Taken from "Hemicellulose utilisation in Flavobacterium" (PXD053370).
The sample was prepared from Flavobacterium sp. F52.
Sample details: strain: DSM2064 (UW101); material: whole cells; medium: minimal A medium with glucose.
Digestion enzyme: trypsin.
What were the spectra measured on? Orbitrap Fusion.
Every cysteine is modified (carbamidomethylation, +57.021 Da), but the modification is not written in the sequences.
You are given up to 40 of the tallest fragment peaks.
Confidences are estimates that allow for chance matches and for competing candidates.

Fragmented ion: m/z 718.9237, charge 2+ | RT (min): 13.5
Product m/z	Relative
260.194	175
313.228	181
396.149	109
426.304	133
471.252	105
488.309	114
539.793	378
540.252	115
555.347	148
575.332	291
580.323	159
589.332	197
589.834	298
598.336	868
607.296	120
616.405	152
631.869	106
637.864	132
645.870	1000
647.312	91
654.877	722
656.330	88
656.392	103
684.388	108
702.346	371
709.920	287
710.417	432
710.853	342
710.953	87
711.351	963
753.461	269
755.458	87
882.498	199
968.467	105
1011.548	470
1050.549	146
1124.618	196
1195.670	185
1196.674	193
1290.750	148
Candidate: KIAIEEHKEVIK [very high, 99%]
Calculated mass: 1435.8399 Da; Mass error: -4.9 ppm; Backbone bonds with an ion: 11 of 11; Precursor neutral mass: 1435.833 Da; Residues whose order the peaks leave open: none
Identified fragments: 260.194 y2, 488.309 y4, 616.405 y5, 753.461 y6, 882.498 y7, 1011.548 y8, 1124.618 y9, 1195.670 y10, 598.336 y10++, 654.877 y11++, 313.228 b3, 426.304 b4, 555.347 b5, 684.388 b6, 539.793 b9++, 589.332 b10++, 1290.750 b11, 645.870 b11++, 589.834 y10-NH3++, 580.323 b10-H2O++, 656.392 a6, 709.920 parent-H2O++, 710.417 parent-NH3++, 396.149 internal EEH, 1196.674 y10 isotope